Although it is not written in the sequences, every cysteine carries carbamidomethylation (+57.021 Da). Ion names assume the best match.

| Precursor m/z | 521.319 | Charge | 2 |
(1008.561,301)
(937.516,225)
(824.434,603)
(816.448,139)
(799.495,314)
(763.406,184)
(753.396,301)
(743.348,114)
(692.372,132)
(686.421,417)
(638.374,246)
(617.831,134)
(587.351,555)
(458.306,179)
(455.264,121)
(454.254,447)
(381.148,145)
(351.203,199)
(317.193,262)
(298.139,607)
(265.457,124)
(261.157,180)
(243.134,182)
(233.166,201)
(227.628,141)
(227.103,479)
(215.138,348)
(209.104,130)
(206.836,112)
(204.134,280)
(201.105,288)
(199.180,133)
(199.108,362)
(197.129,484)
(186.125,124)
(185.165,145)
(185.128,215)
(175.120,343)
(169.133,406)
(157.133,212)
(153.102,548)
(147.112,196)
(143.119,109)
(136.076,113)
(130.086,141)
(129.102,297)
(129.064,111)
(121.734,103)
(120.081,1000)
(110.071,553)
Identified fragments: 175.120 -> y1 +R; 458.306 -> y4 +VLA; 587.351 -> y5 +E; 686.421 -> y6 +V; 799.495 -> y7 +L; 243.134 -> b2 +EL; 215.138 -> a2
Best match: ELLVEVLAR
Conf.: high, 99%
Next best: none found
Modifications: none
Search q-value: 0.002
Taxon: Cupriavidus metallidurans
Neutral mass: 1040.623 Da
Order not shown by the fragments: E1-L2, V6-A8
Probable co-eluting peptide: VPMPEALADAIHAAR, charge 3, m/z 521.28; its peaks: 197.129 -> b2; 317.193 -> y3; 454.254 -> y4; 638.374 -> y6; 753.396 -> y7; 824.434 -> y8; 937.516 -> y9; 1008.561 -> y10

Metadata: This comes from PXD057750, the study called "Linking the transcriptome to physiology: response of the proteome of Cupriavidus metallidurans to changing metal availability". Taxon: Cupriavidus metallidurans CH34. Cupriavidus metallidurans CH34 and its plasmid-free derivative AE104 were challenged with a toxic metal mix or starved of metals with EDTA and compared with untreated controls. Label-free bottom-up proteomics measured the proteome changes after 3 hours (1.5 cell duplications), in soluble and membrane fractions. The protease used was trypsin. Spectra were acquired by HCD fragmentation; the instrument was Orbitrap Exploris 480.